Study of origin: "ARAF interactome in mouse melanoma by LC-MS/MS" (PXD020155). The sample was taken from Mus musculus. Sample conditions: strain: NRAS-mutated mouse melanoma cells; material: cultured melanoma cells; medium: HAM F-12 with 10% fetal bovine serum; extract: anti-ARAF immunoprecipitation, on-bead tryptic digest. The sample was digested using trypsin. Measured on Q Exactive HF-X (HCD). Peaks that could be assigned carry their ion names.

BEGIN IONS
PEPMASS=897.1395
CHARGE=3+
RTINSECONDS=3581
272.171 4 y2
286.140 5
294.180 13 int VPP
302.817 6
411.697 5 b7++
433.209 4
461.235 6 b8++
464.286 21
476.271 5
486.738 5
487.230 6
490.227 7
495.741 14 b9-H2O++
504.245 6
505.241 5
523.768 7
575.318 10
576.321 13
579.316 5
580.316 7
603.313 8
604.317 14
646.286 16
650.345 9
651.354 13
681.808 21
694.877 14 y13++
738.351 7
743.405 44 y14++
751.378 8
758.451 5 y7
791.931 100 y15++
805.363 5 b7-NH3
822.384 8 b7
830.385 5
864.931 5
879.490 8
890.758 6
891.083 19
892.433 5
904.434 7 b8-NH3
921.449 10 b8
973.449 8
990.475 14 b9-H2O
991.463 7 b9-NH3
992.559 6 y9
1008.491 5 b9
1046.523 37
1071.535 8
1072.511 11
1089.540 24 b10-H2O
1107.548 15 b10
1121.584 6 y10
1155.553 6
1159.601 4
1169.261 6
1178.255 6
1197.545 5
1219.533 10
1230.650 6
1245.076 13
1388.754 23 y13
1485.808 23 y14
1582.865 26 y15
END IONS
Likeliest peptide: QQHQTQAVSVPPPGLESFSSLAKPR
Confidence in the match: very likely
Modified residues: none; Molecular formula: C118H189N35O37; Monoisotopic mass: 2688.3984 Da; Species: Mus musculus; Residues the ladder does not order: Q1-A7, P13-L15, S17-F18, S19-K23, P24-R25